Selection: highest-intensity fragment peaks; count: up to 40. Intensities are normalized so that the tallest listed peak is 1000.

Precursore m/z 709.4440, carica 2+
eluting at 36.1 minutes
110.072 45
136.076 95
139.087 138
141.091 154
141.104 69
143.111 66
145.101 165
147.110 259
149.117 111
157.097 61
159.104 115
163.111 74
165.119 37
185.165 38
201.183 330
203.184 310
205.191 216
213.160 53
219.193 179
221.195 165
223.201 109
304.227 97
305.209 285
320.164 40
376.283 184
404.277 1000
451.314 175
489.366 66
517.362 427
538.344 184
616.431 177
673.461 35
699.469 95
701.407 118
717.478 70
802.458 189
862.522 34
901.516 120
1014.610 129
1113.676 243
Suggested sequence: (itraq8)-VIVTYSK(itraq8) (near certain, 99%)
Modified residues: an iTRAQ 8-plex tag on the N-terminus and an iTRAQ 8-plex tag on K7; Elemental formula: C52[13C]14H112N14[15N]2O17; Mass error: -4.7 ppm; Explained intensity: 52%; Bond coverage: 6 of 6; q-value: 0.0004; Source protein: Cation-independent mannose-6-phosphate receptor (IGF2R, A0A452E644); Organism: Capra hircus; Neutral mass: 1416.873 Da; Stretches of unproven order: none
Assigned peaks:
ion	m/z
b1	404.277
b2	517.362
intact tag	305.209
y4	802.458
y2	538.344
a1	376.283
b3	616.431
y1	451.314
y6	1014.610
y5	901.516
y3	701.407
immonium Y	136.076
b4-H2O	699.469
b4	717.478
a2	489.366
b5-H2O	862.522

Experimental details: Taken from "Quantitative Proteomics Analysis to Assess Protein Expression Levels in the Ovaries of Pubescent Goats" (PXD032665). In terms of species, the sample is from Capra hircus. The sample: strain: Anhui white goat; material: ovary; itraq mix: prepubertal and pubertal ovaries. Protease: trypsin. The experiment used Q Exactive HF as its mass spectrometer.